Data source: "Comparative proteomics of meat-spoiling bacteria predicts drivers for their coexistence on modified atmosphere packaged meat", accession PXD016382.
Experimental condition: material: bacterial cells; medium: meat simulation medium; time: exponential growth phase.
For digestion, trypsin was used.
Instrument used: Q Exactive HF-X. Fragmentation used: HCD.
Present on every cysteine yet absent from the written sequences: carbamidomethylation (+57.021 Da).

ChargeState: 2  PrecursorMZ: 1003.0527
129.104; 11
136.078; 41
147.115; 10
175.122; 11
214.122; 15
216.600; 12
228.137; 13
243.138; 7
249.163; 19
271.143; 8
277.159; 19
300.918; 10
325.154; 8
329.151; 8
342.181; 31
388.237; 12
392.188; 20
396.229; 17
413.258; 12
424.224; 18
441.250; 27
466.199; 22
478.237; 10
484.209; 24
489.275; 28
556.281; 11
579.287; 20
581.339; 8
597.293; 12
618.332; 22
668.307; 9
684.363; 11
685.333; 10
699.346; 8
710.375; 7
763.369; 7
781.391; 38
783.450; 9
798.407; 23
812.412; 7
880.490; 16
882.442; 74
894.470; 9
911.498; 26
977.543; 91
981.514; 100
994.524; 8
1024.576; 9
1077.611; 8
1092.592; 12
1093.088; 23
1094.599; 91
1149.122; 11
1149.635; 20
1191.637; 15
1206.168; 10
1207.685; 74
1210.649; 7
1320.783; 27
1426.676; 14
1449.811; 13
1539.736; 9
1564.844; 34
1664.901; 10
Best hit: AGVNVDELLIVTYTEAAAR (prob. 99%)
Modifications: none
Calculated monoisotopic mass: 2004.0528 Da
Intensity explained: 61%
Bonds covered: 13 of 18
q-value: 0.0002
Precursor neutral mass: 2004.091 Da
Order taken from the database: A1-V3, T14-E15
Matched peaks:
129.104; 11 [none]
136.078; 41 [imm Y]
147.115; 10 [none]
175.122; 11 [y1]
214.122; 15 [internal VN]
216.600; 12 [none]
228.137; 13 [b3]
243.138; 7 [internal EL]
249.163; 19 [none]
271.143; 8 [internal GVN]
277.159; 19 [none]
300.918; 10 [none]
325.154; 8 [b4-NH3]
329.151; 8 [internal NVD]
342.181; 31 [b4]
388.237; 12 [y4]
392.188; 20 [none]
396.229; 17 [none]
413.258; 12 [a5]
424.224; 18 [b5-NH3]
441.250; 27 [b5]
466.199; 22 [none]
478.237; 10 [none]
484.209; 24 [none]
489.275; 28 [none]
556.281; 11 [b6]
579.287; 20 [none]
581.339; 8 [none]
597.293; 12 [none]
618.332; 22 [y6]
668.307; 9 [b7-NH3]
684.363; 11 [none]
685.333; 10 [b7]
699.346; 8 [none]
710.375; 7 [none]
763.369; 7 [y7-H2O]
781.391; 38 [y7]
783.450; 9 [none]
798.407; 23 [b8]
812.412; 7 [none]
880.490; 16 [y16-H2O++]
882.442; 74 [y8]
894.470; 9 [b9-NH3]
911.498; 26 [b9]
977.543; 91 [none]
981.514; 100 [y9]
994.524; 8 [prec-NH3++]
1024.576; 9 [b10]
1077.611; 8 [none]
1092.592; 12 [none]
1093.088; 23 [none]
1094.599; 91 [y10]
1149.122; 11 [none]
1149.635; 20 [none]
1191.637; 15 [none]
1206.168; 10 [none]
1207.685; 74 [y11]
1210.649; 7 [none]
1320.783; 27 [y12]
1426.676; 14 [none]
1449.811; 13 [y13]
1539.736; 9 [none]
1564.844; 34 [y14]
1664.901; 10 [none]